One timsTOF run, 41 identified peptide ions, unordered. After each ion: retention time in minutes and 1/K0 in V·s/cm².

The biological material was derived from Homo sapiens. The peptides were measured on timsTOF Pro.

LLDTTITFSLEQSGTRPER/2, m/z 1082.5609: 66.6 min, 1/K0 1.351
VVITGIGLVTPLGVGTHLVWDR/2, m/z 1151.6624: 97.0 min, 1/K0 1.337
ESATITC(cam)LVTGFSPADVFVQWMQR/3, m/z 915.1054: 110.0 min, 1/K0 1.049
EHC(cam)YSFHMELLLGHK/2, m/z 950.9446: 53.8 min, 1/K0 1.162
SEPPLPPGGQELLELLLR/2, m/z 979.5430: 108.5 min, 1/K0 1.182
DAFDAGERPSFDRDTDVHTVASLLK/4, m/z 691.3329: 66.3 min, 1/K0 0.957
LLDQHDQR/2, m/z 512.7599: 12.2 min, 1/K0 0.872
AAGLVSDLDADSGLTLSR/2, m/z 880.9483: 70.8 min, 1/K0 1.127
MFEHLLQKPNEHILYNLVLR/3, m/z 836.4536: 75.8 min, 1/K0 1.050
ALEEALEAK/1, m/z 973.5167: 35.0 min, 1/K0 1.098
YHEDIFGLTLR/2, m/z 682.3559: 65.0 min, 1/K0 0.987
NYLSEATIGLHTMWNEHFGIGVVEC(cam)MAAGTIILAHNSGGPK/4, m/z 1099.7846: 104.4 min, 1/K0 1.266
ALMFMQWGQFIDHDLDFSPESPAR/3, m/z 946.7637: 103.5 min, 1/K0 1.009
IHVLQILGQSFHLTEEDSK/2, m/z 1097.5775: 75.4 min, 1/K0 1.318
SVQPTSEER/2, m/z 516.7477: 12.8 min, 1/K0 0.832
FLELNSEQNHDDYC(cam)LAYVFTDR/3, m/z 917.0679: 81.0 min, 1/K0 1.015
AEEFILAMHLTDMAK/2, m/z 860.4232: 77.7 min, 1/K0 1.161
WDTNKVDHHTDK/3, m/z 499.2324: 13.7 min, 1/K0 0.765
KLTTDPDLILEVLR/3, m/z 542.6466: 84.1 min, 1/K0 0.849
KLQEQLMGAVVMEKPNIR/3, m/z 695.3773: 55.7 min, 1/K0 0.985
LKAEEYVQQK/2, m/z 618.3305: 23.8 min, 1/K0 0.947
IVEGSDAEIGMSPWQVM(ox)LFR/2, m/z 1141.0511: 90.0 min, 1/K0 1.244
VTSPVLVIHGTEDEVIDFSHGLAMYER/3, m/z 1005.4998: 92.6 min, 1/K0 1.108
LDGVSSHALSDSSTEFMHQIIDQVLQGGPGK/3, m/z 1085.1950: 99.8 min, 1/K0 1.138
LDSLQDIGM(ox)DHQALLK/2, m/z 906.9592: 56.2 min, 1/K0 1.167
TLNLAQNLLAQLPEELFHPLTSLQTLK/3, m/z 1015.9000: 111.2 min, 1/K0 1.104
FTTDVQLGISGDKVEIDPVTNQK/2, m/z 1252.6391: 68.7 min, 1/K0 1.320
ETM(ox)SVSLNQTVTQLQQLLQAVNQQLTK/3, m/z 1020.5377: 111.3 min, 1/K0 1.072
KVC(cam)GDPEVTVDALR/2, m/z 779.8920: 42.4 min, 1/K0 1.026
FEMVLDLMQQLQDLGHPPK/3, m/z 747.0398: 104.0 min, 1/K0 0.972
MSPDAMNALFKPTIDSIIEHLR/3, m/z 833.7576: 101.7 min, 1/K0 1.064
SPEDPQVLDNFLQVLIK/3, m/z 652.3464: 106.3 min, 1/K0 0.879
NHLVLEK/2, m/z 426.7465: 17.0 min, 1/K0 0.832
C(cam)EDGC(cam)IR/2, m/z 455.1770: 9.0 min, 1/K0 0.811
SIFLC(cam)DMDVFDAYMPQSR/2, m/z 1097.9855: 100.4 min, 1/K0 1.237
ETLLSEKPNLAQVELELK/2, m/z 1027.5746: 73.4 min, 1/K0 1.234
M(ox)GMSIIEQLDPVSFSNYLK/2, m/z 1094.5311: 97.7 min, 1/K0 1.259
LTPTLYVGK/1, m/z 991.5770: 71.9 min, 1/K0 1.323
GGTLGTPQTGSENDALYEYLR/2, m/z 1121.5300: 69.7 min, 1/K0 1.238
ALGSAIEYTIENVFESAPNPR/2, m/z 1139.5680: 101.1 min, 1/K0 1.283
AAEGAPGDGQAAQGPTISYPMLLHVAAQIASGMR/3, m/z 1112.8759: 104.1 min, 1/K0 1.142